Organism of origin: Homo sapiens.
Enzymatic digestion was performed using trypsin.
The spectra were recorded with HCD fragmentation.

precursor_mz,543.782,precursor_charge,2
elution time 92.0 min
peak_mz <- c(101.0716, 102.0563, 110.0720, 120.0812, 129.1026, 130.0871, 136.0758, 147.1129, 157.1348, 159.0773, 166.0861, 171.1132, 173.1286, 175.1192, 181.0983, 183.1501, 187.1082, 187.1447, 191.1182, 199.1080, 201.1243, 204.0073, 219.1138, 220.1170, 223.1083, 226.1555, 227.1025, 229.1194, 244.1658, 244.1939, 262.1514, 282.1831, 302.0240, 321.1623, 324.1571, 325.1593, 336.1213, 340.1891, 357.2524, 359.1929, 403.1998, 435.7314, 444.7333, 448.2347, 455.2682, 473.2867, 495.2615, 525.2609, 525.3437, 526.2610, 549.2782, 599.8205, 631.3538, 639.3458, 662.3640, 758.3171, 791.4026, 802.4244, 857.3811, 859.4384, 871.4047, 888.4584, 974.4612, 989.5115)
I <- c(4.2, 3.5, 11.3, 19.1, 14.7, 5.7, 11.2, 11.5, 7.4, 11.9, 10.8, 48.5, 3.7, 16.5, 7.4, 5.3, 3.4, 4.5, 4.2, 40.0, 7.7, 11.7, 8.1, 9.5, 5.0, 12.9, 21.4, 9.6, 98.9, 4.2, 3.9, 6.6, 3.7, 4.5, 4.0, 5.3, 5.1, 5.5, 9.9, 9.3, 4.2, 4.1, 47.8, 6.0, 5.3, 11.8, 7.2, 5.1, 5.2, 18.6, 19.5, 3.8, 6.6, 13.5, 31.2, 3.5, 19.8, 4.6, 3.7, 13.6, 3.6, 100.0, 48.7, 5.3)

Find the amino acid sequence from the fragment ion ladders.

The precursor m/z of 543.782 at charge 2+ translates to a neutral mass of 1085.549 Da.

y ions, from the C-terminus, starting at water plus a proton (19.018):
y1 175.1192: +156.1014 = R
y2 262.1514: +87.0322 = S
y3 448.2347: +186.0833 = W
y4 549.2782: +101.0435 = T
y5 662.3640: +113.0858 = L/I
y6 791.4026: +129.0386 = E
y7 888.4584: +97.0558 = P
y8 989.5115: +101.0531 = T
Whole peptide (MH+) minus the last y ion: 97.05 = P

So the match is PTPEITWSR, and its mass works out to 1085.551 Da. The mass differences alone cannot distinguish L from I.

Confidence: secure
Peaks accounted for:
E immonium	102.06
a2	171.11
y1	175.12
b2-H2O	181.10
b2	199.11
internal PE	227.10
y2	262.15
internal PEI	340.19
y7-H2O²⁺	435.73
y7²⁺	444.73
y3	448.23
y8²⁺	495.26
y4	549.28
y5	662.36
y6	791.40
y7	888.46
y8	989.51